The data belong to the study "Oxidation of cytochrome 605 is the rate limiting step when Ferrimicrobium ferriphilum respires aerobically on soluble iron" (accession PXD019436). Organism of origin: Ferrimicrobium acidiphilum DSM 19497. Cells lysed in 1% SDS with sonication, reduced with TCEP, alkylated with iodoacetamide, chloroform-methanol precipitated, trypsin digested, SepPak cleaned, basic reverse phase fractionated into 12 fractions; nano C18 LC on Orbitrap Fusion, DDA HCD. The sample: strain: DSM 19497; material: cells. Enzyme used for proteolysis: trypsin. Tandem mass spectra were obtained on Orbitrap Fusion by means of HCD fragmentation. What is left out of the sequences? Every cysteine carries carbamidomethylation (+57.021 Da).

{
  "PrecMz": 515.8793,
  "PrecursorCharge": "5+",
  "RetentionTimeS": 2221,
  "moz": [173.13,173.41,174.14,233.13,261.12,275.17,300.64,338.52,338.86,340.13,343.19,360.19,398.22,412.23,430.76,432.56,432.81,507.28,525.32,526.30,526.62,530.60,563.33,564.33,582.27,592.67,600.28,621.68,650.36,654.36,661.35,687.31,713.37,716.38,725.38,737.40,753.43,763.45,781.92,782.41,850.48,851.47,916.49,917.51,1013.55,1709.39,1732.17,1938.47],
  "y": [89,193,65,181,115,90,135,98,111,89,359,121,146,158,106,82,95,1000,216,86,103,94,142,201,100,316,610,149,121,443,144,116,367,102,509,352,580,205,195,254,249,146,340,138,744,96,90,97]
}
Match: FLHSDISSIAHLQIPYVELHGAK
P(correct): 99%
Modifications: none; Share of listed intensity explained: 67%; Bond coverage: 13 of 22; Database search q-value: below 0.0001; Protein: N-alpha-acetyl-L-2,4-diaminobutyric acid deacetylase (doeB, A0A0D8FQJ0); Precursor neutral mass: 2574.360 Da; Order not fixed by the main ion series: F1-H3, S4-D5, S8-L12, G21-K23
Annotated peaks: y3 275.17, y4 412.23, y5 525.32, y6 654.36, y7 753.43, y8 916.49, y9 1013.55, y9 2+ 507.28, y9 3+ 338.52, y16 3+ 592.67, y17 3+ 621.68, b3 398.22, b5 600.28, b5 2+ 300.64, b6 713.37, b12 2+ 661.35, b13 2+ 725.38, b14 2+ 781.92, b5-H2O 582.27, b13-H2O 2+ 716.38, internal-PY-CO 233.13, internal-PY 261.12, internal-HSD 340.13, internal-PYV 360.19, y9 3+ isotope 338.86